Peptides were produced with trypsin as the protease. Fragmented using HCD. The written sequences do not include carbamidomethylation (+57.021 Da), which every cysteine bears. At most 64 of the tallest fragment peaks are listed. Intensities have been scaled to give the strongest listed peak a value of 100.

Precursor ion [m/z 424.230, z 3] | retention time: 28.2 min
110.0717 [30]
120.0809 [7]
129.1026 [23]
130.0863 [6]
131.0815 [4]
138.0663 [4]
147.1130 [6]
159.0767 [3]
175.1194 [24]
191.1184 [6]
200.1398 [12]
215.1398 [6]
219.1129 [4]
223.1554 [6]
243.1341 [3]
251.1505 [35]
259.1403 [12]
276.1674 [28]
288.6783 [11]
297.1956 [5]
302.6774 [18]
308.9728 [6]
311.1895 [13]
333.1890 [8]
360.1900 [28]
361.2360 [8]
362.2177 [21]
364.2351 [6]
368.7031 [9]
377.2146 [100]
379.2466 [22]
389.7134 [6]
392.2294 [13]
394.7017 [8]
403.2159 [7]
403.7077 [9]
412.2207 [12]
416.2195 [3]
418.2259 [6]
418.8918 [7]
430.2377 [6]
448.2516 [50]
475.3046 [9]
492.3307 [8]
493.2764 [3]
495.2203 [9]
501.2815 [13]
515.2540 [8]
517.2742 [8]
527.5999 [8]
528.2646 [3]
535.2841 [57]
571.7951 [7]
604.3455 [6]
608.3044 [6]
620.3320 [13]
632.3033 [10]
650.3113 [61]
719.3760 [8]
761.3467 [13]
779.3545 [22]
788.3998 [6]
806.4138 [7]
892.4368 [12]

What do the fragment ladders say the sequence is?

The precursor's neutral mass is 1269.668 Da, given m/z 424.230 and charge 3+.

y ladder from the C-terminus, baseline water + proton = 19.018:
y1 175.1194: +156.1016 = R
y2 276.1674: +101.0480 = T
y3 377.2146: +101.0472 = T
y4 448.2516: +71.0370 = A
y5 535.2841: +87.0325 = S
y6 650.3113: +115.0272 = D
y7 779.3545: +129.0432 = E
y8 892.4368: +113.0823 = L/I
Step from the last y ion to MH+: 378.24 = an unresolved gap

b-ion series, N-terminus onward, starting at 1.007 (a proton):
b? 379.2466: +378.2393 = an unresolved gap
b? 492.3307: +113.0841 = L/I

Putting the steps together: <gap 378.2393>LEDSATTR. This is not a full sequence. Each L may be isoleucine.

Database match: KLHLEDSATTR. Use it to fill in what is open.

378.2393 = KLH (calculated 378.238)
The peptide's calculated mass is 1269.668 Da.

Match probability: 0.99
Assignments: y3 377.21; y6 650.31; y5 535.28; y4 448.25; int. LH 251.15; immonium H 110.07; y3-NH3 360.19; y2 276.17; y1 175.12; y7 779.35; b3 379.25; b3-NH3 362.22; b5-NH3(2+) 302.68; b5(2+) 311.19; y7-H2O 761.35; y2-NH3 259.14; y8 892.44; b7(2+) 412.22; y6-H2O 632.30; b7-NH3(2+) 403.71; b6(2+) 368.70; int. HLED 495.22; b4-NH3 475.30; b3-H2O 361.24; b4 492.33; y9(2+) 515.25; y5-H2O 517.27; b6-NH3 719.38; b7-H2O(2+) 403.22; y10(2+) 571.80; b5-NH3 604.35; y4-H2O 430.24; int. LH-CO 223.16; int. LHL 364.24; int. LE-CO 215.14; precursor-H2O(3+) 418.23; int. SA-CO 131.08; int. SA 159.08; int. LHLE 493.28; int. LE 243.13